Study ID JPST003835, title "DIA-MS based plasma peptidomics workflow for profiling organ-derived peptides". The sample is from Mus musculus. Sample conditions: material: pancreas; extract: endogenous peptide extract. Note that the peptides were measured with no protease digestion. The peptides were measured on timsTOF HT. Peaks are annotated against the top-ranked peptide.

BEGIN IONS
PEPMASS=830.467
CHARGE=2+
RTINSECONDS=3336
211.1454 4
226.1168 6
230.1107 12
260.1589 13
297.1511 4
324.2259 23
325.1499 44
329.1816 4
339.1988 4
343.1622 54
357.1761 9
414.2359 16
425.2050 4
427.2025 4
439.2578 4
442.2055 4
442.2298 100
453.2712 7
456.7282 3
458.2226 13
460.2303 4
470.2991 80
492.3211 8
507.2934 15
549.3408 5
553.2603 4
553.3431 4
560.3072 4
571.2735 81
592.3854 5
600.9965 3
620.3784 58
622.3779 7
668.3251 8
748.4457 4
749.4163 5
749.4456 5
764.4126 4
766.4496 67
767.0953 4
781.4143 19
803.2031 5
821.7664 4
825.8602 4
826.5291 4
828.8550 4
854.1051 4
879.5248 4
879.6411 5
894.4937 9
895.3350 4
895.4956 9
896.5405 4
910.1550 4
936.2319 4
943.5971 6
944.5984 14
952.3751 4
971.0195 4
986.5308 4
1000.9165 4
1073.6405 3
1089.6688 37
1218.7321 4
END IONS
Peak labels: 442.2298 b4, 571.2735 b5, 470.2991 y4, 766.4496 y8, 343.1622 b3, 325.1499 b3-H2O, 1089.6688 y11, 781.4143 b7, 414.2359 a4, 507.2934 int(PAGAPL), 458.2226 int(TQVE), 260.1589 y2, 357.1761 int(QVE), 895.4956 b8 iso1, 894.4937 b8, 668.3251 b6, 492.3211 int(PLLPA), 453.2712 y4-NH3, 226.1168 int(PAG), 549.3408 int(PLLPAG), 749.4163 y8-NH3, 879.5248 y9, 211.1454 int(PL), 329.1816 int(TQV), 553.2603 b5-H2O, 439.2578 int(VEPL), 425.2050 b4-NH3
Top candidate: (ac)-ATQVEPLLPAGAPLLQ (99%)
Mods: acetylation on the N-terminus
Calculated mass: 1658.9243 Da
Matched intensity: 72%
Backbone bonds with an ion: 8 of 15
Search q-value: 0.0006
Protein match: La-related protein 1 (Larp1, Q6ZQ58)
Protein positions: 2-17
Measured neutral mass: 1658.919 Da
Order not fixed by the main ion series: A1-Q3, P9-A12, P13-L14, L15-Q16